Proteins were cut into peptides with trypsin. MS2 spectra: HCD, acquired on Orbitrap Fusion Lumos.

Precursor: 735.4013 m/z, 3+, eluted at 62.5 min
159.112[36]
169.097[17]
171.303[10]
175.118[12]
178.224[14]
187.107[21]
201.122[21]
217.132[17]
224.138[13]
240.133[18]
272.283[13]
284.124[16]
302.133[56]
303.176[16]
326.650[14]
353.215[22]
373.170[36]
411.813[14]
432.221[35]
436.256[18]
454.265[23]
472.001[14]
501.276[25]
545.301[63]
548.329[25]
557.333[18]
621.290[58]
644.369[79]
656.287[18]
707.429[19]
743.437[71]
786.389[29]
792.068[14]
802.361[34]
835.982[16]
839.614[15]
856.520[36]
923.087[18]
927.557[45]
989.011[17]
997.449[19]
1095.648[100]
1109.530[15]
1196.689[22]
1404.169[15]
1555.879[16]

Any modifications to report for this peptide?
Negative.

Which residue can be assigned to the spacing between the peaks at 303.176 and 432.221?
For a gap of 129.045, the match is glutamate (E), with residue mass 129.043.

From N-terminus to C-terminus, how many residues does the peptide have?
Peptide length = 22 residues.

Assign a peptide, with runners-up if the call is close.
- SVDAPDAPGVVTPAALVVLEQR (99%)

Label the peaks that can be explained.
a2 at 159.11, b2-H2O at 169.10, y1 at 175.12, b2 at 187.11, int(VT) at 201.12, int(PAA) at 240.13, b3-H2O at 284.12, b3 at 302.13, y2 at 303.18, int(PGVV) at 353.22, b4 at 373.17, y3 at 432.22, int(PGVVT) at 454.27, y4 at 545.30, y10 2+ at 548.33, y5 at 644.37, b7 at 656.29, y6 at 743.44, y7 at 856.52, y8 at 927.56, y10 at 1095.65, y11 at 1196.69

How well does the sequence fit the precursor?
The theoretical m/z is 735.4022, which gives an error of -1.3 ppm.

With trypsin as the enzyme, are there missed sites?
No site was missed.